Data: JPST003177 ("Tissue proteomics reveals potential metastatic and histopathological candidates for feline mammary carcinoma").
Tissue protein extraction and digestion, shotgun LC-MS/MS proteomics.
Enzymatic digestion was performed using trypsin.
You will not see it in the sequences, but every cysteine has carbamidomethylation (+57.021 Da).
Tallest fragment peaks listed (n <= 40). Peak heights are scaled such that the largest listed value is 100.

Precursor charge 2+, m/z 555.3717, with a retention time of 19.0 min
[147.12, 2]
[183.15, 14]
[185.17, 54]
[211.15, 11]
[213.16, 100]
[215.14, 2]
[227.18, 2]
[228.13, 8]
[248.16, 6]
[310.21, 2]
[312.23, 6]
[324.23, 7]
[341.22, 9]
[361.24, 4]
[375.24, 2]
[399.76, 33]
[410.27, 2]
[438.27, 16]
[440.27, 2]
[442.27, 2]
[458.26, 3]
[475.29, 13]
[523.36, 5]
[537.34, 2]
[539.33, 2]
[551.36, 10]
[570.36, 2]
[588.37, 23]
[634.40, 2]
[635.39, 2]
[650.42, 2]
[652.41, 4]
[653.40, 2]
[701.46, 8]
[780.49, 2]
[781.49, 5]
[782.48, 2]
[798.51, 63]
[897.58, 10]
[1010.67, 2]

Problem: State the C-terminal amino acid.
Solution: Lysine, K.

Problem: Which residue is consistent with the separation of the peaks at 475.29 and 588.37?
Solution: The gap amounts to 113.08; the matching residue is leucine or isoleucine (L/I) at residue mass 113.08.

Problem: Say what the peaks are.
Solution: y2 +TK = 248.16; y3 +L = 361.24; y4 +N = 475.29; y5 +L = 588.37; y6 +I = 701.46; y7 +P = 798.51; y7²⁺ = 399.76; y8 +V = 897.58; y9 +L = 1010.67; b2 +VL = 213.16; b3 +V = 312.23; y4-NH3 = 458.26; y5-H2O = 570.36; y7-H2O = 780.49; y7-NH3 = 781.49; a2 = 185.17; PI-CO internal = 183.15; PI internal = 211.15; LN internal = 228.13; PIL internal = 324.23; ILN internal = 341.22; PILN internal = 438.27; LNLT internal = 442.27; PILNL internal = 551.36

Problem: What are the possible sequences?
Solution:
* VLVPILNLTK: 99%

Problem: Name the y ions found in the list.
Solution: y2, y3, y4, y5, y6, y7, y8 and y9.

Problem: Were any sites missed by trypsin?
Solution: No, none.

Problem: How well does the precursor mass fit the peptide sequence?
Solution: theoretical_mz=555.3683; error=+6.2 ppm.

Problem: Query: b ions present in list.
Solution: b2 and b3.